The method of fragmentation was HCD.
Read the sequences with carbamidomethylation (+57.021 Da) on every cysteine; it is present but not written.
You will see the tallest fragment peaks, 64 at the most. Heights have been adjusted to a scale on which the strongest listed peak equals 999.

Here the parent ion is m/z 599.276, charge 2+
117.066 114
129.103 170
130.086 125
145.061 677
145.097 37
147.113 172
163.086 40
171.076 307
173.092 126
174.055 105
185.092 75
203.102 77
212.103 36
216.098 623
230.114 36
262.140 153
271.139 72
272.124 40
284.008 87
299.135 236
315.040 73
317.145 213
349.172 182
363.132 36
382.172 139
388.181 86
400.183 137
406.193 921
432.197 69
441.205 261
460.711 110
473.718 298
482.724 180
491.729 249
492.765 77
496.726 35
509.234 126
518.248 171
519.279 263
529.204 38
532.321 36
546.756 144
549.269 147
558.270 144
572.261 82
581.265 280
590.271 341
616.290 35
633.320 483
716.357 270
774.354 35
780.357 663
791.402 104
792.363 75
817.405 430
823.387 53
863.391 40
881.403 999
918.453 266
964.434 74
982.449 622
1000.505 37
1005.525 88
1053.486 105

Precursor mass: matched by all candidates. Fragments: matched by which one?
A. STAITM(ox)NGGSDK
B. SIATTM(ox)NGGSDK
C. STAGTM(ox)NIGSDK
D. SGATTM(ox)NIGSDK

D
Matched b and y ions stand at 5 for A, 5 for B, 11 for C and 16 for D.

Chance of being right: 0.99
Fragment annotation:
a2+ 117.066
y1-H2O+ 129.103
y1-NH3+ 130.086
b2+ 145.061
int. AT-CO 145.097
y1+ 147.113
int. AT 173.092
int. TT-H2O 185.092
int. TT 203.102
int. GAT-H2O 212.103
b3+ 216.098
int. GAT 230.114
y2+ 262.140
b4-H2O+ 299.135
b4+ 317.145
y3+ 349.172
int. TM(ox)N 363.132
y7-NH3++ 382.172
y4-H2O+ 388.181
b5-H2O+ 400.183
y4+ 406.193
y8-H2O++ 432.197
y8++ 441.205
y9-H2O++ 482.724
y9++ 491.729
y10-H2O++ 518.248
y5+ 519.279
y11-H2O++ 546.756
precursor-H2O++ 590.271
y6-NH3+ 616.290
y6+ 633.320
y7-CH4SO+ 716.357
y7+ 780.357
b8+ 792.363
y8-CH4SO+ 817.405
y8-H2O+ 863.391
y8+ 881.403
y9-CH4SO+ 918.453
y9-H2O+ 964.434
y9+ 982.449
y10+ 1053.486